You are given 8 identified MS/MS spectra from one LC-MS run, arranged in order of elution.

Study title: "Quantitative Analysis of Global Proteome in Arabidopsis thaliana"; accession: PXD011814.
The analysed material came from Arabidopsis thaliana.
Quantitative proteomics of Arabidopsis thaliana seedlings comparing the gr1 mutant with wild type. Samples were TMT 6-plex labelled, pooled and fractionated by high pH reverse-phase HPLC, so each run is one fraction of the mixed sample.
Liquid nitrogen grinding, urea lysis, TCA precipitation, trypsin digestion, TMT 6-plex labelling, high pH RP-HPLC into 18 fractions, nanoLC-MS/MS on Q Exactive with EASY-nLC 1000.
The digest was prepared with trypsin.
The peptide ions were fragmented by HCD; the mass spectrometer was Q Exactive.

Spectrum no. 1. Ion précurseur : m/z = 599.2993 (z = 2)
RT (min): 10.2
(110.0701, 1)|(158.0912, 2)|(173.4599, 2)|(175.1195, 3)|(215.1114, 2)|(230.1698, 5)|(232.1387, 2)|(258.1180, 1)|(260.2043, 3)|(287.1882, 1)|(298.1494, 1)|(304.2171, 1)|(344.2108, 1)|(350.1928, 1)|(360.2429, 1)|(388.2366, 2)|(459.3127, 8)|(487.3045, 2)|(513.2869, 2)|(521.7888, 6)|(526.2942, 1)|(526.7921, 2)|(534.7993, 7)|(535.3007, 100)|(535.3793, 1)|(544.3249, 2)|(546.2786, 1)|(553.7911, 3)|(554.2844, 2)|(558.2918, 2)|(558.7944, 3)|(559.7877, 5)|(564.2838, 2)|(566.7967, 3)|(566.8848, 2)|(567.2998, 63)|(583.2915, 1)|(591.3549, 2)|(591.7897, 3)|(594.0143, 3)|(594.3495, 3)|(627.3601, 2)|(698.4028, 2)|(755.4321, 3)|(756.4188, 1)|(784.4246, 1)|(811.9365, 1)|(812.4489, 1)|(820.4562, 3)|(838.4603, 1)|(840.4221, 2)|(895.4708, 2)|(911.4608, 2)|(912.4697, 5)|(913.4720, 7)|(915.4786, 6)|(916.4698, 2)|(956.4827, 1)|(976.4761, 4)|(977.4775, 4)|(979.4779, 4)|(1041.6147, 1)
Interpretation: [TMT6plex]-GTVGM[Oxidation]AGM[Oxidation]GR (0.90)
Neutral mass: 1196.584 Da
Fragment assignments:
(110.0701, 1) [unassigned]|(158.0912, 2) [y1-NH3]|(173.4599, 2) [unassigned]|(175.1195, 3) [y1]|(215.1114, 2) [y2-NH3]|(230.1698, 5) [intact tag]|(232.1387, 2) [y2]|(258.1180, 1) [unassigned]|(260.2043, 3) [unassigned]|(287.1882, 1) [b1]|(298.1494, 1) [unassigned]|(304.2171, 1) [unassigned]|(344.2108, 1) [unassigned]|(350.1928, 1) [unassigned]|(360.2429, 1) [a2]|(388.2366, 2) [b2]|(459.3127, 8) [a3]|(487.3045, 2) [b3]|(513.2869, 2) [unassigned]|(521.7888, 6) [unassigned]|(526.2942, 1) [unassigned]|(526.7921, 2) [unassigned]|(534.7993, 7) [unassigned]|(535.3007, 100) [unassigned]|(535.3793, 1) [unassigned]|(544.3249, 2) [b4]|(546.2786, 1) [unassigned]|(553.7911, 3) [unassigned]|(554.2844, 2) [unassigned]|(558.2918, 2) [unassigned]|(558.7944, 3) [unassigned]|(559.7877, 5) [unassigned]|(564.2838, 2) [unassigned]|(566.7967, 3) [unassigned]|(566.8848, 2) [unassigned]|(567.2998, 63) [parent-CH4SO^2]|(583.2915, 1) [unassigned]|(591.3549, 2) [unassigned]|(591.7897, 3) [unassigned]|(594.0143, 3) [unassigned]|(594.3495, 3) [unassigned]|(627.3601, 2) [b5-CH4SO]|(698.4028, 2) [b6-CH4SO]|(755.4321, 3) [unassigned]|(756.4188, 1) [unassigned]|(784.4246, 1) [unassigned]|(811.9365, 1) [unassigned]|(812.4489, 1) [unassigned]|(820.4562, 3) [unassigned]|(838.4603, 1) [unassigned]|(840.4221, 2) [unassigned]|(895.4708, 2) [unassigned]|(911.4608, 2) [unassigned]|(912.4697, 5) [unassigned]|(913.4720, 7) [unassigned]|(915.4786, 6) [unassigned]|(916.4698, 2) [unassigned]|(956.4827, 1) [unassigned]|(976.4761, 4) [unassigned]|(977.4775, 4) [unassigned]|(979.4779, 4) [unassigned]|(1041.6147, 1) [unassigned]

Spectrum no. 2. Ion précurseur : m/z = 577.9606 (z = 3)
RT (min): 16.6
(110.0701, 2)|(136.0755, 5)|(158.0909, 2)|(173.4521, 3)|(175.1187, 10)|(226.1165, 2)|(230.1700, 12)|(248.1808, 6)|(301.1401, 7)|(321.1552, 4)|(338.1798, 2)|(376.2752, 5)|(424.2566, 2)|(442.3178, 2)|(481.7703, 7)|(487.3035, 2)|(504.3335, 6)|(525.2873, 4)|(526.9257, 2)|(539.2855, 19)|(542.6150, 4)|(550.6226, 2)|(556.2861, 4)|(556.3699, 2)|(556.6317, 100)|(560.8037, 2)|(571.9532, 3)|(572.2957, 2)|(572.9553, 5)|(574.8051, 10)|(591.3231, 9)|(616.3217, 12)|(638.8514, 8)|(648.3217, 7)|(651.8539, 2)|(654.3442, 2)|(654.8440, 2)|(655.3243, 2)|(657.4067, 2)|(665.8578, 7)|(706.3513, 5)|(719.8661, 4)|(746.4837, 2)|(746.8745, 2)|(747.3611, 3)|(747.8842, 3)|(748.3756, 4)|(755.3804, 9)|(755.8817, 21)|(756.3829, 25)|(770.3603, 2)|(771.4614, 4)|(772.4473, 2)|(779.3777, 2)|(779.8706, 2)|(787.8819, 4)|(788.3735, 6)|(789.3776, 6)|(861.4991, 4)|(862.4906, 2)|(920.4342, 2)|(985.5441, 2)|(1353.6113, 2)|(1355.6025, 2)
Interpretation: [TMT6plex]-MK[TMT6plex]EDDAM[Oxidation]VYR (0.90)
Neutral mass: 1730.860 Da
Fragment assignments:
(110.0701, 2) [unassigned]|(136.0755, 5) [imm Y]|(158.0909, 2) [y1-NH3]|(173.4521, 3) [unassigned]|(175.1187, 10) [y1]|(226.1165, 2) [unassigned]|(230.1700, 12) [intact tag]|(248.1808, 6) [unassigned]|(301.1401, 7) [unassigned]|(321.1552, 4) [y2-NH3]|(338.1798, 2) [y2]|(376.2752, 5) [unassigned]|(424.2566, 2) [b3^2]|(442.3178, 2) [unassigned]|(481.7703, 7) [b4^2]|(487.3035, 2) [unassigned]|(504.3335, 6) [unassigned]|(525.2873, 4) [unassigned]|(526.9257, 2) [unassigned]|(539.2855, 19) [b5^2]|(542.6150, 4) [unassigned]|(550.6226, 2) [unassigned]|(556.2861, 4) [unassigned]|(556.3699, 2) [unassigned]|(556.6317, 100) [parent-CH4SO^3]|(560.8037, 2) [unassigned]|(571.9532, 3) [parent-H2O^3]|(572.2957, 2) [parent-NH3^3]|(572.9553, 5) [unassigned]|(574.8051, 10) [b6^2]|(591.3231, 9) [y5-CH4SO]|(616.3217, 12) [unassigned]|(638.8514, 8) [unassigned]|(648.3217, 7) [b7^2]|(651.8539, 2) [unassigned]|(654.3442, 2) [unassigned]|(654.8440, 2) [unassigned]|(655.3243, 2) [y5]|(657.4067, 2) [unassigned]|(665.8578, 7) [unassigned]|(706.3513, 5) [y6-CH4SO]|(719.8661, 4) [unassigned]|(746.4837, 2) [unassigned]|(746.8745, 2) [unassigned]|(747.3611, 3) [unassigned]|(747.8842, 3) [unassigned]|(748.3756, 4) [unassigned]|(755.3804, 9) [unassigned]|(755.8817, 21) [unassigned]|(756.3829, 25) [unassigned]|(770.3603, 2) [y6]|(771.4614, 4) [unassigned]|(772.4473, 2) [unassigned]|(779.3777, 2) [b9^2]|(779.8706, 2) [unassigned]|(787.8819, 4) [unassigned]|(788.3735, 6) [unassigned]|(789.3776, 6) [unassigned]|(861.4991, 4) [unassigned]|(862.4906, 2) [unassigned]|(920.4342, 2) [unassigned]|(985.5441, 2) [unassigned]|(1353.6113, 2) [unassigned]|(1355.6025, 2) [unassigned]

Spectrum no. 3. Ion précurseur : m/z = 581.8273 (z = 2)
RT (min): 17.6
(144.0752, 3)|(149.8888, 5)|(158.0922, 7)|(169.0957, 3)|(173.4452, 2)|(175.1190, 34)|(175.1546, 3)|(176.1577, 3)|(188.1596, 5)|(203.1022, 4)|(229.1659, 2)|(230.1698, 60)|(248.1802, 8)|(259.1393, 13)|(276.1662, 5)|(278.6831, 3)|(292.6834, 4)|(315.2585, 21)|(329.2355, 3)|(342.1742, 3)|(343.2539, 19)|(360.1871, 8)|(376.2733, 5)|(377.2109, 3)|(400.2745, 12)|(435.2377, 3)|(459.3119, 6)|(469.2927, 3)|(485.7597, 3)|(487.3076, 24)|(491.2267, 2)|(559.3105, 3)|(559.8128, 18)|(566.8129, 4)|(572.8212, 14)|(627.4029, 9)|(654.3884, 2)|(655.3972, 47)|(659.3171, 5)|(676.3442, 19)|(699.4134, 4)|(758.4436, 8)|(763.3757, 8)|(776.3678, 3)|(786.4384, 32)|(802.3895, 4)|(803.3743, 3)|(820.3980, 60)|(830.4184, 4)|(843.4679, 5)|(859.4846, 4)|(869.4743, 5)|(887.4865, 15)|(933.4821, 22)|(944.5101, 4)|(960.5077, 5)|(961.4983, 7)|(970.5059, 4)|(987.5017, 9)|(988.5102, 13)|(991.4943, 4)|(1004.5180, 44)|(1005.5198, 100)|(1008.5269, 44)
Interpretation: [TMT6plex]-IGSPAMTTR (0.99)
Neutral mass: 1161.640 Da
Fragment assignments:
(144.0752, 3) [unassigned]|(149.8888, 5) [unassigned]|(158.0922, 7) [y1-NH3]|(169.0957, 3) [internal-PA]|(173.4452, 2) [unassigned]|(175.1190, 34) [y1]|(175.1546, 3) [unassigned]|(176.1577, 3) [unassigned]|(188.1596, 5) [unassigned]|(203.1022, 4) [internal-TT]|(229.1659, 2) [unassigned]|(230.1698, 60) [intact tag]|(248.1802, 8) [unassigned]|(259.1393, 13) [y2-NH3]|(276.1662, 5) [y2]|(278.6831, 3) [unassigned]|(292.6834, 4) [unassigned]|(315.2585, 21) [a1]|(329.2355, 3) [unassigned]|(342.1742, 3) [unassigned]|(343.2539, 19) [b1]|(360.1871, 8) [y3-NH3]|(376.2733, 5) [unassigned]|(377.2109, 3) [y3]|(400.2745, 12) [b2]|(435.2377, 3) [unassigned]|(459.3119, 6) [a3]|(469.2927, 3) [b3-H2O]|(485.7597, 3) [unassigned]|(487.3076, 24) [b3]|(491.2267, 2) [y4-NH3]|(559.3105, 3) [unassigned]|(559.8128, 18) [unassigned]|(566.8129, 4) [unassigned]|(572.8212, 14) [parent-H2O^2]|(627.4029, 9) [a5]|(654.3884, 2) [unassigned]|(655.3972, 47) [b5]|(659.3171, 5) [y6-NH3]|(676.3442, 19) [y6]|(699.4134, 4) [unassigned]|(758.4436, 8) [a6]|(763.3757, 8) [y7]|(776.3678, 3) [unassigned]|(786.4384, 32) [b6]|(802.3895, 4) [y8-H2O]|(803.3743, 3) [y8-NH3]|(820.3980, 60) [y8]|(830.4184, 4) [unassigned]|(843.4679, 5) [unassigned]|(859.4846, 4) [a7]|(869.4743, 5) [b7-H2O]|(887.4865, 15) [b7]|(933.4821, 22) [unassigned]|(944.5101, 4) [unassigned]|(960.5077, 5) [unassigned]|(961.4983, 7) [unassigned]|(970.5059, 4) [unassigned]|(987.5017, 9) [unassigned]|(988.5102, 13) [unassigned]|(991.4943, 4) [unassigned]|(1004.5180, 44) [unassigned]|(1005.5198, 100) [unassigned]|(1008.5269, 44) [unassigned]

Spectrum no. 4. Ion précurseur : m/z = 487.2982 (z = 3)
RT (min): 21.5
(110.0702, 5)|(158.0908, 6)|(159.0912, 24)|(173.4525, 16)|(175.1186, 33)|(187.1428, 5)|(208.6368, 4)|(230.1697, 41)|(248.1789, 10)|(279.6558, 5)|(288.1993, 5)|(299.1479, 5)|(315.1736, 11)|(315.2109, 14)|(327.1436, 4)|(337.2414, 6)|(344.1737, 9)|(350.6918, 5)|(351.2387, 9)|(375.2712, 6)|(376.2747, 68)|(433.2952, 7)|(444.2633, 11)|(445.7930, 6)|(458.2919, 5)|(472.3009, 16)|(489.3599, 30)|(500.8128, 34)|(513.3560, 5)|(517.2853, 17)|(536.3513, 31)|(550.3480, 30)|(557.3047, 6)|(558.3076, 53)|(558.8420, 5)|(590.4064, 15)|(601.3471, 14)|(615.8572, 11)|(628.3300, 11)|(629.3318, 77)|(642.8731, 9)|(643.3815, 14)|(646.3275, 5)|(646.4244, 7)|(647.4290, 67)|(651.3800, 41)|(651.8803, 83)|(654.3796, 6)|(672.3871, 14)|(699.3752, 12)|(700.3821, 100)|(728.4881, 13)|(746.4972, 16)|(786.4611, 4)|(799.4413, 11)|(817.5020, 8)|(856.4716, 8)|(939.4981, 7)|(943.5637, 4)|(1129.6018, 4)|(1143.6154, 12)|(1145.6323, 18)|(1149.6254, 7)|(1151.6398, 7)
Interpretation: [TMT6plex]-NK[TMT6plex]LEGVWR (0.99)
Neutral mass: 1458.873 Da
Fragment assignments:
(110.0702, 5) [unassigned]|(158.0908, 6) [y1-NH3]|(159.0912, 24) [imm W]|(173.4525, 16) [unassigned]|(175.1186, 33) [y1]|(187.1428, 5) [unassigned]|(208.6368, 4) [unassigned]|(230.1697, 41) [intact tag]|(248.1789, 10) [unassigned]|(279.6558, 5) [unassigned]|(288.1993, 5) [unassigned]|(299.1479, 5) [unassigned]|(315.1736, 11) [unassigned]|(315.2109, 14) [unassigned]|(327.1436, 4) [unassigned]|(337.2414, 6) [unassigned]|(344.1737, 9) [y2-NH3]|(350.6918, 5) [unassigned]|(351.2387, 9) [b2^2]|(375.2712, 6) [unassigned]|(376.2747, 68) [unassigned]|(433.2952, 7) [unassigned]|(444.2633, 11) [unassigned]|(445.7930, 6) [unassigned]|(458.2919, 5) [unassigned]|(472.3009, 16) [b4^2]|(489.3599, 30) [unassigned]|(500.8128, 34) [b5^2]|(513.3560, 5) [unassigned]|(517.2853, 17) [y4]|(536.3513, 31) [unassigned]|(550.3480, 30) [b6^2]|(557.3047, 6) [unassigned]|(558.3076, 53) [unassigned]|(558.8420, 5) [y7^2]|(590.4064, 15) [unassigned]|(601.3471, 14) [unassigned]|(615.8572, 11) [unassigned]|(628.3300, 11) [y5-H2O]|(629.3318, 77) [unassigned]|(642.8731, 9) [unassigned]|(643.3815, 14) [b7^2]|(646.3275, 5) [y5]|(646.4244, 7) [unassigned]|(647.4290, 67) [unassigned]|(651.3800, 41) [unassigned]|(651.8803, 83) [unassigned]|(654.3796, 6) [unassigned]|(672.3871, 14) [unassigned]|(699.3752, 12) [unassigned]|(700.3821, 100) [unassigned]|(728.4881, 13) [unassigned]|(746.4972, 16) [unassigned]|(786.4611, 4) [unassigned]|(799.4413, 11) [unassigned]|(817.5020, 8) [unassigned]|(856.4716, 8) [unassigned]|(939.4981, 7) [unassigned]|(943.5637, 4) [unassigned]|(1129.6018, 4) [unassigned]|(1143.6154, 12) [unassigned]|(1145.6323, 18) [unassigned]|(1149.6254, 7) [unassigned]|(1151.6398, 7) [unassigned]

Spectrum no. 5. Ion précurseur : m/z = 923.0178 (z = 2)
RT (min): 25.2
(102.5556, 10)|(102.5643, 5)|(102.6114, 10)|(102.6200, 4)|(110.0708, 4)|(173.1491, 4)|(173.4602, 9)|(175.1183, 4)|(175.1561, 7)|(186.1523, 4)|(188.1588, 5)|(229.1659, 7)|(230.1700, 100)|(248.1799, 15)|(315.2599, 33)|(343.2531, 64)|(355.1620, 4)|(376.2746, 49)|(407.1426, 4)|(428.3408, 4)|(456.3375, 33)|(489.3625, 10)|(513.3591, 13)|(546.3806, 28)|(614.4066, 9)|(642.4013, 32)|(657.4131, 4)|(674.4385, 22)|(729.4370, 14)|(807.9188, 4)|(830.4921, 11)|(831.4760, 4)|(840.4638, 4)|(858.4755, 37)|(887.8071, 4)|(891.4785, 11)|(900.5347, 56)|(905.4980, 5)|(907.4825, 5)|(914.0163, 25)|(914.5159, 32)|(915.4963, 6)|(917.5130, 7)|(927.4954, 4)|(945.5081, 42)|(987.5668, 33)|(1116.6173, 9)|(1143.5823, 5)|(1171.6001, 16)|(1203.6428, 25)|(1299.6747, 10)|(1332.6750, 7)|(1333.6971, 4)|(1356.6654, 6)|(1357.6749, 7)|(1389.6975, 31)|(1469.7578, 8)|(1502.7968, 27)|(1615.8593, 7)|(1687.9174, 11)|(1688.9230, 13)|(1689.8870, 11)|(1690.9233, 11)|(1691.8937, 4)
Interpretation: [TMT6plex]-ILGESESPEQGLK[TMT6plex] (0.99)
Neutral mass: 1844.021 Da
Fragment assignments:
(102.5556, 10) [unassigned]|(102.5643, 5) [unassigned]|(102.6114, 10) [unassigned]|(102.6200, 4) [unassigned]|(110.0708, 4) [unassigned]|(173.1491, 4) [unassigned]|(173.4602, 9) [unassigned]|(175.1183, 4) [unassigned]|(175.1561, 7) [unassigned]|(186.1523, 4) [unassigned]|(188.1588, 5) [unassigned]|(229.1659, 7) [unassigned]|(230.1700, 100) [intact tag]|(248.1799, 15) [unassigned]|(315.2599, 33) [a1]|(343.2531, 64) [b1]|(355.1620, 4) [internal-PEQ]|(376.2746, 49) [y1]|(407.1426, 4) [unassigned]|(428.3408, 4) [a2]|(456.3375, 33) [b2]|(489.3625, 10) [y2]|(513.3591, 13) [b3]|(546.3806, 28) [y3]|(614.4066, 9) [a4]|(642.4013, 32) [b4]|(657.4131, 4) [y4-NH3]|(674.4385, 22) [y4]|(729.4370, 14) [b5]|(807.9188, 4) [unassigned]|(830.4921, 11) [unassigned]|(831.4760, 4) [unassigned]|(840.4638, 4) [b6-H2O]|(858.4755, 37) [b6]|(887.8071, 4) [unassigned]|(891.4785, 11) [unassigned]|(900.5347, 56) [y6]|(905.4980, 5) [unassigned]|(907.4825, 5) [unassigned]|(914.0163, 25) [parent-H2O^2]|(914.5159, 32) [parent-NH3^2]|(915.4963, 6) [unassigned]|(917.5130, 7) [a7]|(927.4954, 4) [b7-H2O]|(945.5081, 42) [b7]|(987.5668, 33) [y7]|(1116.6173, 9) [y8]|(1143.5823, 5) [unassigned]|(1171.6001, 16) [b9]|(1203.6428, 25) [y9]|(1299.6747, 10) [b10]|(1332.6750, 7) [y10]|(1333.6971, 4) [unassigned]|(1356.6654, 6) [b11]|(1357.6749, 7) [b11 isotope]|(1389.6975, 31) [y11]|(1469.7578, 8) [b12]|(1502.7968, 27) [y12]|(1615.8593, 7) [unassigned]|(1687.9174, 11) [unassigned]|(1688.9230, 13) [unassigned]|(1689.8870, 11) [unassigned]|(1690.9233, 11) [unassigned]|(1691.8937, 4) [unassigned]

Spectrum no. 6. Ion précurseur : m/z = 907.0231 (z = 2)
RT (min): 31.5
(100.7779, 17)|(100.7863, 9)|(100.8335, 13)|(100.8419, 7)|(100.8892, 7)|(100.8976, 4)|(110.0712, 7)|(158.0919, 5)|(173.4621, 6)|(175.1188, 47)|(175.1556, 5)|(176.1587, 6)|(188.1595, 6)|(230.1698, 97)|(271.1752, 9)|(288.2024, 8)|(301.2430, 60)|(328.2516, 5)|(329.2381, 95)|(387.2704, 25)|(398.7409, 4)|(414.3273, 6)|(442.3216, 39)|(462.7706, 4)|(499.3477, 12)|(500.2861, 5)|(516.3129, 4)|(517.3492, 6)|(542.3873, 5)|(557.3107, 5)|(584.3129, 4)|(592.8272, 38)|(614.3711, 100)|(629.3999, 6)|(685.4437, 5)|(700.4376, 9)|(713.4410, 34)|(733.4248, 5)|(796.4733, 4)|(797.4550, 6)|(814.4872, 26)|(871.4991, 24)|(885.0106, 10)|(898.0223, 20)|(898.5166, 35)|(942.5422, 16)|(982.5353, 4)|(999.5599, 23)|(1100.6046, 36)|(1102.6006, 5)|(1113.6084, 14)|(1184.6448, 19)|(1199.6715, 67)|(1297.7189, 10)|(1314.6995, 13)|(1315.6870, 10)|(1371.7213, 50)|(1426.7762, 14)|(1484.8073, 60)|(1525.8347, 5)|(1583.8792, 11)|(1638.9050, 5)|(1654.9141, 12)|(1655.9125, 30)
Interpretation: [TMT6plex]-VLGDVTQGNALEVLR (0.99)
Neutral mass: 1812.032 Da
Fragment assignments:
(100.7779, 17) [unassigned]|(100.7863, 9) [unassigned]|(100.8335, 13) [unassigned]|(100.8419, 7) [unassigned]|(100.8892, 7) [unassigned]|(100.8976, 4) [unassigned]|(110.0712, 7) [unassigned]|(158.0919, 5) [y1-NH3]|(173.4621, 6) [unassigned]|(175.1188, 47) [y1]|(175.1556, 5) [unassigned]|(176.1587, 6) [unassigned]|(188.1595, 6) [unassigned]|(230.1698, 97) [intact tag]|(271.1752, 9) [y2-NH3]|(288.2024, 8) [y2]|(301.2430, 60) [a1]|(328.2516, 5) [unassigned]|(329.2381, 95) [b1]|(387.2704, 25) [y3]|(398.7409, 4) [y7-H2O^2]|(414.3273, 6) [a2]|(442.3216, 39) [b2]|(462.7706, 4) [unassigned]|(499.3477, 12) [b3]|(500.2861, 5) [y9^2]|(516.3129, 4) [y4]|(517.3492, 6) [unassigned]|(542.3873, 5) [unassigned]|(557.3107, 5) [unassigned]|(584.3129, 4) [unassigned]|(592.8272, 38) [unassigned]|(614.3711, 100) [b4]|(629.3999, 6) [y5]|(685.4437, 5) [a5]|(700.4376, 9) [y6]|(713.4410, 34) [b5]|(733.4248, 5) [unassigned]|(796.4733, 4) [b6-H2O]|(797.4550, 6) [y7-NH3]|(814.4872, 26) [b6]|(871.4991, 24) [y8]|(885.0106, 10) [unassigned]|(898.0223, 20) [parent-H2O^2]|(898.5166, 35) [parent-NH3^2]|(942.5422, 16) [b7]|(982.5353, 4) [b8-NH3]|(999.5599, 23) [b8]|(1100.6046, 36) [y10]|(1102.6006, 5) [unassigned]|(1113.6084, 14) [b9]|(1184.6448, 19) [b10]|(1199.6715, 67) [y11]|(1297.7189, 10) [b11]|(1314.6995, 13) [y12]|(1315.6870, 10) [unassigned]|(1371.7213, 50) [y13]|(1426.7762, 14) [b12]|(1484.8073, 60) [y14]|(1525.8347, 5) [b13]|(1583.8792, 11) [unassigned]|(1638.9050, 5) [unassigned]|(1654.9141, 12) [unassigned]|(1655.9125, 30) [unassigned]

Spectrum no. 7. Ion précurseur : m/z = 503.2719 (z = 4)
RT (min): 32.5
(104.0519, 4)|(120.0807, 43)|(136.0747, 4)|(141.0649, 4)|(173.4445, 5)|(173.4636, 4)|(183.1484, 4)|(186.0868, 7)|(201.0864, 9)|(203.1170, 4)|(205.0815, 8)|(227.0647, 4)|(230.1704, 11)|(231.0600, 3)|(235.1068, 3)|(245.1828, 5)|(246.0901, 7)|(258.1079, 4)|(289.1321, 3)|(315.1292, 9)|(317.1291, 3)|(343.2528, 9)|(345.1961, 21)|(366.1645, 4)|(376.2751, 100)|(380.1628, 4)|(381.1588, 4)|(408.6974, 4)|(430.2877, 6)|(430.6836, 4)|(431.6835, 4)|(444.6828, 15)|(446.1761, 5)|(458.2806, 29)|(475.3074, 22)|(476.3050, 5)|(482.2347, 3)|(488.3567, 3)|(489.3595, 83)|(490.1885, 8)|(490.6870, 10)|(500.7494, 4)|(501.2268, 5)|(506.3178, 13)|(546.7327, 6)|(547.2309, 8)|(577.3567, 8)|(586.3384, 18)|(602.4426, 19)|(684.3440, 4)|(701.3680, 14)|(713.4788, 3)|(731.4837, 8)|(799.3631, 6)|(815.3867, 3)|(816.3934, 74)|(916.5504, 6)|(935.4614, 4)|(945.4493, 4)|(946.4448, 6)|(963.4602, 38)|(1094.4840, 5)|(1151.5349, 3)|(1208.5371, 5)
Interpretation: [TMT6plex]-DLQDDFMGGAEIIK[TMT6plex] (0.99)
Protein's organism: Arabidopsis thaliana
Neutral mass: 2009.058 Da
Fragment assignments:
(104.0519, 4) [imm M]|(120.0807, 43) [imm F]|(136.0747, 4) [unassigned]|(141.0649, 4) [unassigned]|(173.4445, 5) [unassigned]|(173.4636, 4) [unassigned]|(183.1484, 4) [unassigned]|(186.0868, 7) [internal-GGA]|(201.0864, 9) [internal-AE]|(203.1170, 4) [unassigned]|(205.0815, 8) [unassigned]|(227.0647, 4) [unassigned]|(230.1704, 11) [intact tag]|(231.0600, 3) [internal-DD]|(235.1068, 3) [unassigned]|(245.1828, 5) [y2^2]|(246.0901, 7) [internal-MGG]|(258.1079, 4) [internal-GAE]|(289.1321, 3) [unassigned]|(315.1292, 9) [internal-GGAE]|(317.1291, 3) [internal-MGGA]|(343.2528, 9) [unassigned]|(345.1961, 21) [b1]|(366.1645, 4) [unassigned]|(376.2751, 100) [y1]|(380.1628, 4) [unassigned]|(381.1588, 4) [unassigned]|(408.6974, 4) [unassigned]|(430.2877, 6) [a2]|(430.6836, 4) [unassigned]|(431.6835, 4) [unassigned]|(444.6828, 15) [unassigned]|(446.1761, 5) [unassigned]|(458.2806, 29) [b2]|(475.3074, 22) [unassigned]|(476.3050, 5) [unassigned]|(482.2347, 3) [unassigned]|(488.3567, 3) [unassigned]|(489.3595, 83) [y2]|(490.1885, 8) [unassigned]|(490.6870, 10) [unassigned]|(500.7494, 4) [unassigned]|(501.2268, 5) [unassigned]|(506.3178, 13) [unassigned]|(546.7327, 6) [unassigned]|(547.2309, 8) [unassigned]|(577.3567, 8) [unassigned]|(586.3384, 18) [b3]|(602.4426, 19) [y3]|(684.3440, 4) [b4-NH3]|(701.3680, 14) [b4]|(713.4788, 3) [y4-H2O]|(731.4837, 8) [y4]|(799.3631, 6) [b5-NH3]|(815.3867, 3) [unassigned]|(816.3934, 74) [b5]|(916.5504, 6) [unassigned]|(935.4614, 4) [a6]|(945.4493, 4) [b6-H2O]|(946.4448, 6) [unassigned]|(963.4602, 38) [b6]|(1094.4840, 5) [unassigned]|(1151.5349, 3) [unassigned]|(1208.5371, 5) [b9]

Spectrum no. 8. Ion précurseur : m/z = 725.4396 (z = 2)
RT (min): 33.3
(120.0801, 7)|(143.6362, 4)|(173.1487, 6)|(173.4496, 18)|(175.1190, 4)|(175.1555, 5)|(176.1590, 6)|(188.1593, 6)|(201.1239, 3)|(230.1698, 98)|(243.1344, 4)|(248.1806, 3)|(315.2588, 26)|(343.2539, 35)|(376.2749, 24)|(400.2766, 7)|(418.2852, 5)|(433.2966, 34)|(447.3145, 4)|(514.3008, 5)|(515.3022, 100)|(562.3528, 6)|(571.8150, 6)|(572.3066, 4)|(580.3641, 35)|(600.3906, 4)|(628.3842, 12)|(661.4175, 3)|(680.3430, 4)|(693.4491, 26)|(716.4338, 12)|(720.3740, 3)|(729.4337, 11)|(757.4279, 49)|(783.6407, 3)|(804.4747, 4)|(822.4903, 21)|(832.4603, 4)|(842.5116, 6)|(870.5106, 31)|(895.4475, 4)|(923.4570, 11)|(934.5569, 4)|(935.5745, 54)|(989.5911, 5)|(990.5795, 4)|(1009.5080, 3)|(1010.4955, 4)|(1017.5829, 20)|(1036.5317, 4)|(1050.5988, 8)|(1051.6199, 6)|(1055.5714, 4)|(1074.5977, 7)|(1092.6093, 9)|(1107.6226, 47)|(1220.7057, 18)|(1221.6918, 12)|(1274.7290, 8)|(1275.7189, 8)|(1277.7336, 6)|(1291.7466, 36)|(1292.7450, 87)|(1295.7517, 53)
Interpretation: [TMT6plex]-IGDLELFGK[TMT6plex] (0.99)
Neutral mass: 1448.865 Da
Fragment assignments:
(120.0801, 7) [imm F]|(143.6362, 4) [unassigned]|(173.1487, 6) [unassigned]|(173.4496, 18) [unassigned]|(175.1190, 4) [unassigned]|(175.1555, 5) [unassigned]|(176.1590, 6) [unassigned]|(188.1593, 6) [unassigned]|(201.1239, 3) [unassigned]|(230.1698, 98) [intact tag]|(243.1344, 4) [internal-LE]|(248.1806, 3) [unassigned]|(315.2588, 26) [a1]|(343.2539, 35) [b1]|(376.2749, 24) [y1]|(400.2766, 7) [b2]|(418.2852, 5) [unassigned]|(433.2966, 34) [y2]|(447.3145, 4) [unassigned]|(514.3008, 5) [unassigned]|(515.3022, 100) [b3]|(562.3528, 6) [y3-H2O]|(571.8150, 6) [unassigned]|(572.3066, 4) [unassigned]|(580.3641, 35) [y3]|(600.3906, 4) [a4]|(628.3842, 12) [b4]|(661.4175, 3) [unassigned]|(680.3430, 4) [unassigned]|(693.4491, 26) [y4]|(716.4338, 12) [parent-H2O^2]|(720.3740, 3) [unassigned]|(729.4337, 11) [a5]|(757.4279, 49) [b5]|(783.6407, 3) [unassigned]|(804.4747, 4) [y5-H2O]|(822.4903, 21) [y5]|(832.4603, 4) [unassigned]|(842.5116, 6) [a6]|(870.5106, 31) [b6]|(895.4475, 4) [unassigned]|(923.4570, 11) [unassigned]|(934.5569, 4) [unassigned]|(935.5745, 54) [y6]|(989.5911, 5) [a7]|(990.5795, 4) [unassigned]|(1009.5080, 3) [unassigned]|(1010.4955, 4) [unassigned]|(1017.5829, 20) [b7]|(1036.5317, 4) [unassigned]|(1050.5988, 8) [y7]|(1051.6199, 6) [unassigned]|(1055.5714, 4) [unassigned]|(1074.5977, 7) [b8]|(1092.6093, 9) [unassigned]|(1107.6226, 47) [y8]|(1220.7057, 18) [unassigned]|(1221.6918, 12) [unassigned]|(1274.7290, 8) [unassigned]|(1275.7189, 8) [unassigned]|(1277.7336, 6) [unassigned]|(1291.7466, 36) [unassigned]|(1292.7450, 87) [unassigned]|(1295.7517, 53) [unassigned]